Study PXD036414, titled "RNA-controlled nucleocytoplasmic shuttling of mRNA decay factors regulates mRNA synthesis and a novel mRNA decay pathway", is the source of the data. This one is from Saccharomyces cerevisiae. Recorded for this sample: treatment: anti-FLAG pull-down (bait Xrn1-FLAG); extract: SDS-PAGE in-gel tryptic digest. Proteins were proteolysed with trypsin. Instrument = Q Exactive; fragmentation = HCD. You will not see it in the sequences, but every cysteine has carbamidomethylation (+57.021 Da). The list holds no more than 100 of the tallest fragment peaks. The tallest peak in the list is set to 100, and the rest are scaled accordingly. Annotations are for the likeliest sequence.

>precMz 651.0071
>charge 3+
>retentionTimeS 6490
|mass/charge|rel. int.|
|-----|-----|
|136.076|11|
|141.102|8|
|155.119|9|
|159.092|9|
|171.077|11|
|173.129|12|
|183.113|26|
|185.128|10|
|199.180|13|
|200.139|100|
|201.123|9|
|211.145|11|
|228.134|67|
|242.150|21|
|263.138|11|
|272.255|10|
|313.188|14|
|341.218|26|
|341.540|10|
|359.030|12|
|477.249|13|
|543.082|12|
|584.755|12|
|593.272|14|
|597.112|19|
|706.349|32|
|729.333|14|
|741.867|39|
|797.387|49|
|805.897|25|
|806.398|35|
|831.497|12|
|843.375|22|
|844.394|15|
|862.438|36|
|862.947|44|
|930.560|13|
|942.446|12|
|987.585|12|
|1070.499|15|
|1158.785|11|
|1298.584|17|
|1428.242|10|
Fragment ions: 185.128 int. AL; 200.139 a2; 228.134 b2; 242.150 int. LQ; 313.188 int. LQA; 341.218 b3; 477.249 y4; 584.755 y10-NH3++; 593.272 y10++; 706.349 y12++; 729.333 y6; 741.867 y13++; 797.387 y14-NH3++; 805.897 y14++; 806.398 y14++ iso1; 843.375 y7; 862.438 y15++; 862.947 y15++ iso1; 942.446 y8; 1070.499 y9; 1298.584 y11
Best hit: NLLQALLDQVNHDSTNR, 99%
Mods: none; Chemical formula: C81H135N27O29; Theoretical neutral mass: 1949.9919 Da; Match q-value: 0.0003; Organism: Saccharomyces cerevisiae; Observed mass: 1949.999 Da; Residues whose order the peaks leave open: N1-L2, H12-D13, S14-R17